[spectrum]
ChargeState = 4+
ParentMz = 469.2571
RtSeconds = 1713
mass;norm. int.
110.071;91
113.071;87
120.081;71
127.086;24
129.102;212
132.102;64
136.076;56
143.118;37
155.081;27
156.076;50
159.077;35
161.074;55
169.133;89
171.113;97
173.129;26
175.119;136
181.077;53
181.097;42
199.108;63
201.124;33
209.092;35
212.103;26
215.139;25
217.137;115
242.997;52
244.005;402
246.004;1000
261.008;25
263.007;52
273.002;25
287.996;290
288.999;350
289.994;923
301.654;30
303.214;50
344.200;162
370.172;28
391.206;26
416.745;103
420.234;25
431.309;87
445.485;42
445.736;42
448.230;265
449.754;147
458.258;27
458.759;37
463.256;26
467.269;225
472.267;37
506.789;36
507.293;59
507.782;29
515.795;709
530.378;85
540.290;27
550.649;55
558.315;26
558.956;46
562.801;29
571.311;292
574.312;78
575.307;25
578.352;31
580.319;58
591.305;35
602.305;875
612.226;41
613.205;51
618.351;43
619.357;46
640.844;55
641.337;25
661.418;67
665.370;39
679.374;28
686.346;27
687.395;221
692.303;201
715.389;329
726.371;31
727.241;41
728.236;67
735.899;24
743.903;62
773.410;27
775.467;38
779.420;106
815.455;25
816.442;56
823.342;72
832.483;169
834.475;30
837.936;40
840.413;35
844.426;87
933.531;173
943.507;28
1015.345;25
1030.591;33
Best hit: RAYGPGIEPTGNMVKKR
Confidence: high, 99%
Mods: none | Chemical formula: C81H136N26O23S | Theoretical neutral mass: 1872.9992 Da | Error: +0.0 ppm | Intensity explained: 43% | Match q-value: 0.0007 | Source protein: Filamin-A (FLNA, P21333) | Location: 285-301 | Organism: Homo sapiens | Order taken from the database: R1-Y3
Labelled peaks:
ion	m/z
y1	175.119
y2	303.214
y3	431.309
y4	530.378
y5	661.418
y6	775.467
y7	832.483
y7++	416.745
y8	933.531
y8++	467.269
y9	1030.591
y9++	515.795
y9+++	344.200
y10++	580.319
y12++	665.370
b3	391.206
b4	448.230
b6	602.305
b6++	301.654
b7	715.389
b8	844.426
y7-NH3	815.455
y8-NH3++	458.759
y9-H2O++	506.789
y10-H2O++	571.311
a4	420.234
a6	574.312
a7	687.395
a8	816.442
int(GPG)	212.103
int(PTGN)	370.172
immonium Y	136.076

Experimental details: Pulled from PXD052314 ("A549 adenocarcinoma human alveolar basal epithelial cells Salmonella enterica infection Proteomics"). The study covers Escherichia coli and Homo sapiens. Recorded for this sample: strain: A549; material: cells. A protease was not used on the sample before the peptides were measured. MS/MS on Orbitrap Exploris 480, fragmentation by HCD.